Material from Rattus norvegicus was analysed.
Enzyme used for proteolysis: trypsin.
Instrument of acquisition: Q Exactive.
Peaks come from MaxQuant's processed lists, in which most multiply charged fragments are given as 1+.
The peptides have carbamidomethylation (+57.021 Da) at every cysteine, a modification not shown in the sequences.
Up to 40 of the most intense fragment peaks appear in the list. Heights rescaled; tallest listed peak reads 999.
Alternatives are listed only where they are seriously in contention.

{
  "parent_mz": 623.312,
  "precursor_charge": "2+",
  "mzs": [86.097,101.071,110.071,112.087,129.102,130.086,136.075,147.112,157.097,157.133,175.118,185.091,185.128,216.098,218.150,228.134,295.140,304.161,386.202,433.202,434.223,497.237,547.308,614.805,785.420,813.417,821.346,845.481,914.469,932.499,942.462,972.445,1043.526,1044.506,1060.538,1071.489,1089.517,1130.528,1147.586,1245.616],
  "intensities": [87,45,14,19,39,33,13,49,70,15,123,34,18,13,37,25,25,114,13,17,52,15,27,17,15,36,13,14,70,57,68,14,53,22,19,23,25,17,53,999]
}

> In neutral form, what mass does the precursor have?
The m/z less the proton mass (1.00728), all multiplied by 2, is 1244.609 Da.

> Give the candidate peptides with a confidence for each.
REEELREER
Certainty: 98%

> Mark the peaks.
86.097 imm. L/I, 112.087 imm. R-NH3, 175.118 y1, 304.161 y2, 433.202 y3, 785.420 a6, 813.417 b6, 914.469 a7, 942.462 b7, 1089.517 y8, 1245.616 p

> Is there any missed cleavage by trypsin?
2 missed: after R1 and R6.

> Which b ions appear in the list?
b6 and b7.

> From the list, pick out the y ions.
y1, y2, y3 and y8.

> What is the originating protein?
Trichohyalin (Tchh, A0ABK0LDT1), residues 479 to 487.